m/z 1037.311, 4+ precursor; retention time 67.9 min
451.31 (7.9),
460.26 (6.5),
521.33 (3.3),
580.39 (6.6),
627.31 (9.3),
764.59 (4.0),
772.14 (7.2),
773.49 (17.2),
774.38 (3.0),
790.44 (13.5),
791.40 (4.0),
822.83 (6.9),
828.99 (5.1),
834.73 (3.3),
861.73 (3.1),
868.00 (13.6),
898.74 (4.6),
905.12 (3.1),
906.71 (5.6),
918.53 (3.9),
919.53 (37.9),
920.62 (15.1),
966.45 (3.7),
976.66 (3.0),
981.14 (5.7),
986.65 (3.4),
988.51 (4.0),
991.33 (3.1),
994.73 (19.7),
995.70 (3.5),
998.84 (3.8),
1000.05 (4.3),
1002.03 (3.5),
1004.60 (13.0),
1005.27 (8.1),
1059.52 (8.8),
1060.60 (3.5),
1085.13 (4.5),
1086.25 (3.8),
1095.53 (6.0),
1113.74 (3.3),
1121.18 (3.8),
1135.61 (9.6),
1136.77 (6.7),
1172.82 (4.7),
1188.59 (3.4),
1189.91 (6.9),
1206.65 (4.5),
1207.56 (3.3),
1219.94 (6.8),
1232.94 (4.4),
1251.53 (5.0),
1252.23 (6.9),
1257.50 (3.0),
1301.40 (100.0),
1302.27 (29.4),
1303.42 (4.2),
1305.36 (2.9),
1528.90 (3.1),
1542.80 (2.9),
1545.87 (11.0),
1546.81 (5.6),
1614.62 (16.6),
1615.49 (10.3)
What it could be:
1. (+304.21)-SDSPVPTAPTSGGPK(+304.21)PSTASAVPELATDPELEK(+304.21) (99%)
Modified residues: a TMTpro tag on the N-terminus, a TMTpro tag on K15 and a TMTpro tag on K33
Calculated monoisotopic mass: 4145.2201 Da
Explained intensity: 57%
Bonds covered: 11 of 32
Protein match: N(6)-adenosine-methyltransferase catalytic subunit METTL3 (METTL3, Q86U44)
Protein's organism: Homo sapiens
What each peak is: y1 at 451.31; y2 at 580.39; y5 at 919.53; y5^2 at 460.26; y7 at 1135.61; y8 at 1206.65; y11 at 1545.87; y11^2 at 773.49; b5 at 790.44; b7 at 988.51; b8 at 1059.52; b15^2 at 994.73; b19^2 at 1172.82; b22^2 at 1301.40; b28^2 at 1614.62; y8-H2O at 1188.59; y11-NH3 at 1528.90; b5 M+1 at 791.40; y5 M+1 at 920.62; b8 M+1 at 1060.60; y7 M+1 at 1136.77; y8 M+1 at 1207.56; y11 M+1 at 1546.81

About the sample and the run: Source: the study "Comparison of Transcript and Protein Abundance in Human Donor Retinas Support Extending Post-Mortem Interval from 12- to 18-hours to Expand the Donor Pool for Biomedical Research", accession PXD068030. The sample under study is from Homo sapiens. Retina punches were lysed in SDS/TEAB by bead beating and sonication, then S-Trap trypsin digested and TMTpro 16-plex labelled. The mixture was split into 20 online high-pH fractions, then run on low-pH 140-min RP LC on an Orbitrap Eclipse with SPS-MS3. The sample: material: retina (macular punch inferior to fovea); mixed in multiplex: post-mortem interval 12 h and 18 h, 7 donors; fraction: high pH fraction 24% acetonitrile. Proteolytic enzyme: trypsin. For these measurements the instrument was Orbitrap Eclipse and fragmentation was done by CID. MS2 resolution: low (0.5 m/z tolerance).